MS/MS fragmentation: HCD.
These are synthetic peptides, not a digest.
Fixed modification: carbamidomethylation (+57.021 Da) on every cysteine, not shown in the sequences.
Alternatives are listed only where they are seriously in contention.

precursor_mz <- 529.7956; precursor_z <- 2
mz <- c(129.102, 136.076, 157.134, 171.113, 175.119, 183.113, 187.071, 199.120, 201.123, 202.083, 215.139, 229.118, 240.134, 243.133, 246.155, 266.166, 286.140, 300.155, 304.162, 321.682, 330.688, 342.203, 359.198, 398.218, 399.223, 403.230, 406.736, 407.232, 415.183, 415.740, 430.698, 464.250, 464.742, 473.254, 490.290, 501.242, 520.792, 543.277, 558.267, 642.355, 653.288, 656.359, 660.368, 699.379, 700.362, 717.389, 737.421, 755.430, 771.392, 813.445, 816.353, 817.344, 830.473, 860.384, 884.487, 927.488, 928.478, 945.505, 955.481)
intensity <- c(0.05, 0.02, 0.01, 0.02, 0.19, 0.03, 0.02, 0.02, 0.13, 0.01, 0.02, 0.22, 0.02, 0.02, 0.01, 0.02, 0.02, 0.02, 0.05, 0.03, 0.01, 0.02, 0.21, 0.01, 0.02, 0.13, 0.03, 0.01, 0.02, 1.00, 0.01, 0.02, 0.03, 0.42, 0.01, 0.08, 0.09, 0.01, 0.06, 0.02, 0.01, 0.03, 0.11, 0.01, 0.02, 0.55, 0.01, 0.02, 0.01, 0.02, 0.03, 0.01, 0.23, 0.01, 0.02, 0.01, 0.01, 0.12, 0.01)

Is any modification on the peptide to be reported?
No, none.

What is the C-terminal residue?
R = arginine.

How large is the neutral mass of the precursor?
First m/z − 1.00728, then × 2: 1057.577 Da.

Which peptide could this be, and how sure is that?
{"LDLGEKVER": "99%"}

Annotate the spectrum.
171.113  internal LG
175.119  y1
187.071  internal GE
201.123  a2
229.118  b2
266.166  y4²⁺
286.140  internal DLG
300.155  internal LGE
304.162  y2
321.682  y5-H2O²⁺
330.688  y5²⁺
342.203  b3
359.198  y6²⁺
399.223  b4
403.230  y3
406.736  y7-H2O²⁺
415.183  internal DLGE
415.740  y7²⁺
464.250  y8-H2O²⁺
464.742  y8-NH3²⁺
473.254  y8²⁺
520.792  precursor-H2O²⁺
642.355  y5-H2O
656.359  b6
660.368  y5
699.379  y6-H2O
700.362  y6-NH3
717.389  y6
737.421  b7-H2O
755.430  b7
813.445  y7-NH3
830.473  y7
927.488  y8-H2O
928.478  y8-NH3
945.505  y8

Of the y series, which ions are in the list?
y1, y2, y3, y4, y5, y6, y7 and y8.

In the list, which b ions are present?
b2, b3, b4, b6 and b7.

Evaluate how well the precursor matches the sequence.
Against the calculated m/z of 529.7957, the error is -0.1 ppm.